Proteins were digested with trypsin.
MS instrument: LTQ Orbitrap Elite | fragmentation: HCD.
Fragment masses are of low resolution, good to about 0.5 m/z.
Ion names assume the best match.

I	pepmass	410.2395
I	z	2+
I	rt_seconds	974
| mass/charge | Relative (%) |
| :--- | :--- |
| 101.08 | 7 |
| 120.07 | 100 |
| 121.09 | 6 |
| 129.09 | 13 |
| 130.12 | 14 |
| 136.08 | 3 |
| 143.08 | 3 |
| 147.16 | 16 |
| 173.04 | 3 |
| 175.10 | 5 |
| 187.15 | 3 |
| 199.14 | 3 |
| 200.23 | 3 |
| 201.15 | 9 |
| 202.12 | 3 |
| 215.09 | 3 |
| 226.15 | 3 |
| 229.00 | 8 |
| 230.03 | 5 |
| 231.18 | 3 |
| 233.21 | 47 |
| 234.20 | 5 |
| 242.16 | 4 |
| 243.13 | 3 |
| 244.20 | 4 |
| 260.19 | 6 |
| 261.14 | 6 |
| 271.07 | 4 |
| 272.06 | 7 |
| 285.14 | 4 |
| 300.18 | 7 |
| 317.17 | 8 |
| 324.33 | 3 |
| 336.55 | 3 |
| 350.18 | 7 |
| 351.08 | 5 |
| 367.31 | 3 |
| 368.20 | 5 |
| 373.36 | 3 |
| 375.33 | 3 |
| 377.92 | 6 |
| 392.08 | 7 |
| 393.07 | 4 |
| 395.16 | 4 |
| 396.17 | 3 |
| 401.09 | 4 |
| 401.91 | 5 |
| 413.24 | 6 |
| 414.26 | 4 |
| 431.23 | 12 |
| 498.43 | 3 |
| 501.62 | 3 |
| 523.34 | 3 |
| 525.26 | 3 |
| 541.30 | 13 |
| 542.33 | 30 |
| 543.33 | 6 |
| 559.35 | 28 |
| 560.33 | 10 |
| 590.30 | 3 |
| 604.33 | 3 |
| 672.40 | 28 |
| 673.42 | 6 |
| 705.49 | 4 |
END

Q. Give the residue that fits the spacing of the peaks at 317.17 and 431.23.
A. The separation is 114.06, consistent with asparagine (N) at residue mass 114.04.

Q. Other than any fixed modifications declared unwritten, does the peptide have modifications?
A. No reportable modification.

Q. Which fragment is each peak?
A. 147.16 y1 | 260.19 y2 | 317.17 y3 | 431.23 y4 | 559.35 y5 | 672.40 y6 | 261.14 b2 | 560.33 b5 | 129.09 y1-18 | 130.12 y1-17 | 242.16 y2-18 | 300.18 y3-17 | 541.30 y5-18 | 233.21 a2 | 542.33 y5-17 or b5-18

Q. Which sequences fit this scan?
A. FLQNGIK (99%)

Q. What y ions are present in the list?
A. y1, y2, y3, y4, y5 and y6.

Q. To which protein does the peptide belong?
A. Extracellular solute-binding protein family 1 (Ccel_0145, B8I4H9, Ruminiclostridium cellulolyticum), residues 382 to 388.

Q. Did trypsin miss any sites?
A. Zero.